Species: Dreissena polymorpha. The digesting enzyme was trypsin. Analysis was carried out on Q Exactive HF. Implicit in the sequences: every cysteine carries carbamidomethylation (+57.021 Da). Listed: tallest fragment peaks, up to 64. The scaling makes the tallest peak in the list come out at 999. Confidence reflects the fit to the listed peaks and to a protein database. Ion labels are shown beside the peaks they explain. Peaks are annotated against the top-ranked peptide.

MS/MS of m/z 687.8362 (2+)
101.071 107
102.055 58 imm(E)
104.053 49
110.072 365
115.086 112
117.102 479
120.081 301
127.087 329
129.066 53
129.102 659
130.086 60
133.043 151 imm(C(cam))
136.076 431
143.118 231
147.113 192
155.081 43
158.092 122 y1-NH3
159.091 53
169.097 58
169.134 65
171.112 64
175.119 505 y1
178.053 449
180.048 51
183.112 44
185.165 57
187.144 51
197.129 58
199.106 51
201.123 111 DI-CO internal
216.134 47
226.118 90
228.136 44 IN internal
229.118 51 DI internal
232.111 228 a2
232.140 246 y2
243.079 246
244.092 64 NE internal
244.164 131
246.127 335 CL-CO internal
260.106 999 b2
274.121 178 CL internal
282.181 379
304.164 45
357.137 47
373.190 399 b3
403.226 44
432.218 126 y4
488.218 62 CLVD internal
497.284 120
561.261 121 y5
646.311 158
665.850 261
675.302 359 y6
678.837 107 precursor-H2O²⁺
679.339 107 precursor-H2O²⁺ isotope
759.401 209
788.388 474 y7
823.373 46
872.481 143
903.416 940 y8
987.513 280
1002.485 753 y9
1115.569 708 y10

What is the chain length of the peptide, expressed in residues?
The peptide is 12 residues long.

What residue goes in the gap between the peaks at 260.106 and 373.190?
gap=113.084; residue=leucine or isoleucine (L/I); residue mass=113.084

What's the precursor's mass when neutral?
Computed: 1373.658 Da. Method: (m/z − 1.00728) × 2.

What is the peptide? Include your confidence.
VCLVDINEAEGR (99%)

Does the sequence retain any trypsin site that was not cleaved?
There are none.